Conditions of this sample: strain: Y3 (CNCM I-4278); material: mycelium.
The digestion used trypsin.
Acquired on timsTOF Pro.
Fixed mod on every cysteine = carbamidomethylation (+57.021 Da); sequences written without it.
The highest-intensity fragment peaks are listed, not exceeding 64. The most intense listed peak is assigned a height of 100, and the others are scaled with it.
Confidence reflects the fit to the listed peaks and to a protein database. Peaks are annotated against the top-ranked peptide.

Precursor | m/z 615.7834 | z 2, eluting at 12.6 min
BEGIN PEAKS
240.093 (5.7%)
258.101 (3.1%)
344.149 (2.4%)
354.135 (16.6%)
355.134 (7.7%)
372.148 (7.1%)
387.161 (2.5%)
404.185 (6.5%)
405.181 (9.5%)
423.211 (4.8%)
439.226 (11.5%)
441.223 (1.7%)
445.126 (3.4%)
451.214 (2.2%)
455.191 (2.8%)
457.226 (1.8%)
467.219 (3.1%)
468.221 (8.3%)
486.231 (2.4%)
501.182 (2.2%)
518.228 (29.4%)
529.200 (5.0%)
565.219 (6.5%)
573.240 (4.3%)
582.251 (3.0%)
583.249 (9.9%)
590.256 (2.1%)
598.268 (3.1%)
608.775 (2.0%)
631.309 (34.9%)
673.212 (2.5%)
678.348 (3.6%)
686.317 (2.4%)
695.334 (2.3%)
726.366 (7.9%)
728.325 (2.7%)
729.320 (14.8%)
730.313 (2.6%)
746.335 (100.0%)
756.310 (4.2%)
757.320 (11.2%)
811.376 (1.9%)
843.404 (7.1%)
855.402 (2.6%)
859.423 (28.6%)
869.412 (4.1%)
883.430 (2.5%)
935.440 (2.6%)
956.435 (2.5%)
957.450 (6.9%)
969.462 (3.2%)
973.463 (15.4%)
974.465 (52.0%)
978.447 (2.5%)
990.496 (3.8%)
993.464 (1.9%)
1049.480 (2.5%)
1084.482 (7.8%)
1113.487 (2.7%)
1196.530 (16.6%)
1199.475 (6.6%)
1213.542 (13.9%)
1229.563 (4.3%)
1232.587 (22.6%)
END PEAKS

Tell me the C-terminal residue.
Residue: arginine (R).

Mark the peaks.
ion	m/z
y3 +NDR	404.185
y4 +N	518.228
y5 +L	631.309
y6 +D	746.335
y7 +I	859.423
y8 +N	973.463
b3 +EQN	372.148
y3-NH3	387.161
y6-H2O	728.325
y8-NH3	956.435
y9-NH3	1084.482
b2-H2O	240.093
b3-H2O	354.135
b4-H2O	467.219
b5-H2O	582.251
b6-H2O	695.334
a3	344.149

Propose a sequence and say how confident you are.
EQNIDLNNDR, probability 0.99

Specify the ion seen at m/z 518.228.
The peak at m/z 518.228 is y4: the last 4 residues (NNDR), charge 1+.

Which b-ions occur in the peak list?
b3.

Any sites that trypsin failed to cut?
Missed sites: 0.